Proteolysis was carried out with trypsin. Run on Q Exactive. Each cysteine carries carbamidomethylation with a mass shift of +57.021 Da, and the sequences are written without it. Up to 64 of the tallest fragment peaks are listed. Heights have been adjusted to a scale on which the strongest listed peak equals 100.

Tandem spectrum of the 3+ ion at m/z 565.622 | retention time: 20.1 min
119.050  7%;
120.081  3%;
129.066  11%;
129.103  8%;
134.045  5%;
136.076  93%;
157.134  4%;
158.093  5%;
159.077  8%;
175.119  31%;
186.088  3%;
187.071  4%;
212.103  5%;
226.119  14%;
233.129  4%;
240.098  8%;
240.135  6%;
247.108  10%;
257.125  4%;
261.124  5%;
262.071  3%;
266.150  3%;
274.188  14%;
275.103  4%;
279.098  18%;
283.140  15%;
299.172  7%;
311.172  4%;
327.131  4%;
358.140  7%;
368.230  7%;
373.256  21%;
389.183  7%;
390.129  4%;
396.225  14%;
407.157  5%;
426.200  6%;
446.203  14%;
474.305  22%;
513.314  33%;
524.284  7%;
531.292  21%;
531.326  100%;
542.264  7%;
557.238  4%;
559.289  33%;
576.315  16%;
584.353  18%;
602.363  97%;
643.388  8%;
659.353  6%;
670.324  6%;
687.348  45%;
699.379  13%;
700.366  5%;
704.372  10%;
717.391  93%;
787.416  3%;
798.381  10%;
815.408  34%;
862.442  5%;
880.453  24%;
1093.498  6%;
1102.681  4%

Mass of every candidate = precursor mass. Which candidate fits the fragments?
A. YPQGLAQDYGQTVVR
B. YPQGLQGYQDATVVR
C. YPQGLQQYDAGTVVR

C, peptide YPQGLQQYDAGTVVR. Matched b and y ions by option: 10 for A, 9 for B and 15 for C.

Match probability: 0.99
Peaks accounted for:
- internal AG, 129.066
- imm(Y), 136.076
- y1-NH3, 158.093
- internal GT, 159.077
- y1, 175.119
- internal QG, 186.088
- internal DA, 187.071
- internal PQ, 226.119
- a2, 233.129
- internal QQ, 257.125
- b2, 261.124
- y2, 274.188
- internal YD, 279.098
- internal PQG, 283.140
- internal QGL, 299.172
- y3, 373.256
- b3, 389.183
- internal PQGL, 396.225
- internal QYD, 407.157
- b4, 446.203
- y4, 474.305
- y5-H2O, 513.314
- internal PQGLQ, 524.284
- a5, 531.292
- y5, 531.326
- b5-NH3, 542.264
- b5, 559.289
- y6-H2O, 584.353
- y6, 602.363
- a6, 659.353
- b6-NH3, 670.324
- b6, 687.348
- y7-H2O, 699.379
- y7-NH3, 700.366
- y7, 717.391
- a7, 787.416
- b7-NH3, 798.381
- b7, 815.408
- y8-H2O, 862.442
- y8, 880.453
- b9, 1093.498